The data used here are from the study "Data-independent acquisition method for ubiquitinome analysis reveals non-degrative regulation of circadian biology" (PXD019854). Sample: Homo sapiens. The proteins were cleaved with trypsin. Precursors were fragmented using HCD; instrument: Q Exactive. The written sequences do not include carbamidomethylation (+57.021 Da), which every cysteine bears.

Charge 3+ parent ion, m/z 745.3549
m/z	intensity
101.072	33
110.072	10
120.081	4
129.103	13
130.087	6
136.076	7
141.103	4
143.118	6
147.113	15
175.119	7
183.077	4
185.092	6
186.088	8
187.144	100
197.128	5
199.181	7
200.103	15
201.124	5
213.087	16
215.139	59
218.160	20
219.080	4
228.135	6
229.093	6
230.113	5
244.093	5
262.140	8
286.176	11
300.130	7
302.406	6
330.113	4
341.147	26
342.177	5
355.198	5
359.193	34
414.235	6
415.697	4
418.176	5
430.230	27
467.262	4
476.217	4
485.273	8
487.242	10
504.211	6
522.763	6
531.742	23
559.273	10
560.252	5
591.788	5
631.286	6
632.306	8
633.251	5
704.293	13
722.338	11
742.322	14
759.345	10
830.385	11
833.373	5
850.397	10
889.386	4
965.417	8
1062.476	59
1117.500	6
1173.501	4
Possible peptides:
1. TLAQAM[Oxidation]LNNAQPDQYEAPDK - confident, 99%
Modified residues: oxidation on M6; Chemical formula: C94H148N26O35S; Calculated monoisotopic mass: 2233.0321 Da; Intensity explained: 79%; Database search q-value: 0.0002; Source protein: Transportin-1 (TNPO1, Q92973); Position in protein: 627-646; Precursor neutral mass: 2233.043 Da; Order taken from the database: T1-L2, L7-N9, A10-Q11
Marked peaks:
Q immonium 101.072
y1-H2O 129.103
y1-NH3 130.087
Y immonium 136.076
y1 147.113
int(PD-CO) 185.092
int(NA) 186.088
a2 187.144
b2-H2O 197.128
int(AQ) 200.103
int(PD) 213.087
b2 215.139
int(AM[Oxidation]) 219.080
int(LN) 228.135
int(NN) 229.093
int(DQ) 244.093
y2 262.140
b3 286.176
int(NNA) 300.130
int(QPD) 341.147
int(LNN) 342.177
y3 359.193
b4 414.235
int(AQAM[Oxidation]) 418.176
y4 430.230
b5-H2O 467.262
b5 485.273
int(PDQY) 504.211
y9++ 531.742
y5 559.273
y11++ 631.286
b6 632.306
int(PDQYE) 633.251
int(PDQYEA) 704.293
y6 722.338
y7-NH3 833.373
y7 850.397
y8 965.417
y9 1062.476
y10-NH3 1173.501